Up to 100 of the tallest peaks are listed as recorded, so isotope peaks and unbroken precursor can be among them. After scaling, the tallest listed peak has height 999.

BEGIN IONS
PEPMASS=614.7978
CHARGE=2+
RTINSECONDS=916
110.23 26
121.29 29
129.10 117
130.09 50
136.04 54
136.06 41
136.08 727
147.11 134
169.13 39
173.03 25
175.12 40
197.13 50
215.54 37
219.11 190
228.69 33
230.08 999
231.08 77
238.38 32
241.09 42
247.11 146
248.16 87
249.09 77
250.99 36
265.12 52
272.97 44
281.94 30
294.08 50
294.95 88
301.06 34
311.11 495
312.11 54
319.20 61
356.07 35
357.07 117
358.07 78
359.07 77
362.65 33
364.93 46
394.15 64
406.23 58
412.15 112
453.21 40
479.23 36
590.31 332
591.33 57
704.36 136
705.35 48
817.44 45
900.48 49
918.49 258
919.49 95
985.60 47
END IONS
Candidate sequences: {"YM(ox)TLNPSSATK": "99%"}
Modifications: oxidation on M2
Formula: C52H85N13O19S
Calculated monoisotopic mass: 1227.5805 Da
Mass error: +0.4 ppm
Share of listed intensity explained: 54%
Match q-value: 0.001
Marked peaks:
y1-H2O: 129.10
y1-NH3: 130.09
imm. Y: 136.08
y1: 147.11
b2-CH4SO: 247.11
y2: 248.16
internal-M(ox)T: 249.09
b2: 311.11
b2 M+1: 312.11
y3: 319.20
b3-H2O: 394.15
y4: 406.23
b3: 412.15
y6: 590.31
y7: 704.36
y8: 817.44
y9-H2O: 900.48
y9: 918.49
y9 M+1: 919.49

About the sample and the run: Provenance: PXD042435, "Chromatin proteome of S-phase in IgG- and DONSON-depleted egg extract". The sample derives from Xenopus laevis. Recorded for this sample: material: egg extract replicating chromatin; fraction: band 04. Protease used: trypsin. Instrument = Orbitrap Fusion Lumos.